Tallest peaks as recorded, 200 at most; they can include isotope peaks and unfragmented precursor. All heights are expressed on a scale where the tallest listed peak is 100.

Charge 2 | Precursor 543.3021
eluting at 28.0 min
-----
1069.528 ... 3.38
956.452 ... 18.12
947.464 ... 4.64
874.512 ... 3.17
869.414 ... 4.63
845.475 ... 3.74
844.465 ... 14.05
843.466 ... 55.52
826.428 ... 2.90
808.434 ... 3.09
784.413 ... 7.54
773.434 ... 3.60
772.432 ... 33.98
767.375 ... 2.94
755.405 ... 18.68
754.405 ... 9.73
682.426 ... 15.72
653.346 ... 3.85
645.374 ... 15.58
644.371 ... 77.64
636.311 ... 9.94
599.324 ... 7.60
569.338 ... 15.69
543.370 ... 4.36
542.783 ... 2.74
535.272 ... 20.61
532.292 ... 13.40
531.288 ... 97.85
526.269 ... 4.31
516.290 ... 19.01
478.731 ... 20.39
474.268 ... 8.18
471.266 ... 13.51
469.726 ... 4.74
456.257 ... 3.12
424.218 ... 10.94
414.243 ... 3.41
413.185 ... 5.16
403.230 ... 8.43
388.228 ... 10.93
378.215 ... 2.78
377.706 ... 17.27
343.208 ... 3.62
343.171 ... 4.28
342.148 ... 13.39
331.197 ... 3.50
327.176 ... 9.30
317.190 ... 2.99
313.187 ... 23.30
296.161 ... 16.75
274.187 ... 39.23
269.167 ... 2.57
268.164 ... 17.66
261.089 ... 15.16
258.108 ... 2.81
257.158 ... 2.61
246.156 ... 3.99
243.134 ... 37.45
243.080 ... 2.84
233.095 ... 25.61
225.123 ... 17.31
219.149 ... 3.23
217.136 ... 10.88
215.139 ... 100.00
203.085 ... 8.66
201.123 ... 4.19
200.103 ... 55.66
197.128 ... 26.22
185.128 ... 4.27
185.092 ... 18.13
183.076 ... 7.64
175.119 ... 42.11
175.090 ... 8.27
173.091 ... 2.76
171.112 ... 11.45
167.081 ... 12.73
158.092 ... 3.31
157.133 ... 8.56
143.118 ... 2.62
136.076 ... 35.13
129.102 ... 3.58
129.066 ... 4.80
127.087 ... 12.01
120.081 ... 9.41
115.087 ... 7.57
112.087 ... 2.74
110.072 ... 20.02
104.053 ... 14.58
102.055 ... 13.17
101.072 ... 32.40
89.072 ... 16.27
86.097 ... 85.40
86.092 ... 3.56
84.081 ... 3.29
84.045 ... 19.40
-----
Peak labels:
| m/z | ion |
|---|---|
| 175.119 | y1 +R |
| 274.187 | y2 +V |
| 403.230 | y3 +E |
| 474.268 | y4 +A |
| 531.288 | y5 +G |
| 644.371 | y6 +L |
| 772.432 | y7 +Q |
| 843.466 | y8 +A |
| 243.134 | b2 +EL |
| 158.092 | y1-NH3 |
| 257.158 | y2-NH3 |
| 456.257 | y4-H2O |
| 755.405 | y7-NH3 |
| 225.123 | b2-H2O |
| 296.161 | b3-H2O |
| 424.218 | b4-H2O |
| 102.055 | a1 |
| 215.139 | a2 |
| 129.066 | int GA |
| 143.118 | int LG-CO |
| 157.133 | int LA-CO |
| 171.112 | int LG |
| 185.128 | int LA |
| 200.103 | int AQ |
| 258.108 | int GAE |
| 313.187 | int LAQ |
| 84.045 | Imm-E-H2O |
| 86.097 | Imm-L/I |
| 101.072 | Imm-Q |
| 112.087 | Imm-R-NH3 |
| 532.292 | y5 13C |
| 645.374 | y6 13C |
| 773.434 | y7 13C |
| 844.465 | y8 13C |
| 845.475 | y8 13C2 |
Proposed sequence: ELAQLGAEVR
Assignment confidence: very high, 99%
PTMs: none | Formula: C46H80N14O16 | Calculated monoisotopic mass: 1084.5877 Da | Precursor mass error: +1.8 ppm | Intensity explained: 61% | Bonds covered: 8 of 9 | Protein match: M16 family peptidase (CCNA_02661, A0A0H3CB39) | Neutral mass: 1084.590 Da | Residues the ladder does not order: E1-L2
Likely also present: EMVAMLSDTHQAAAR [z=3] - y2 246.156, b2 261.089, y3 317.190, y4 388.228, y5 516.290, y6 653.346, y9 956.452

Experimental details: Biological source: Caulobacter vibrioides. Experimental condition: strain: NA1000 derivative; material: cells; extract: anti-FLAG co-immunoprecipitation after formaldehyde crosslinking. Proteins were proteolysed with trypsin. Fragment spectra were generated by HCD and measured on Q Exactive Plus.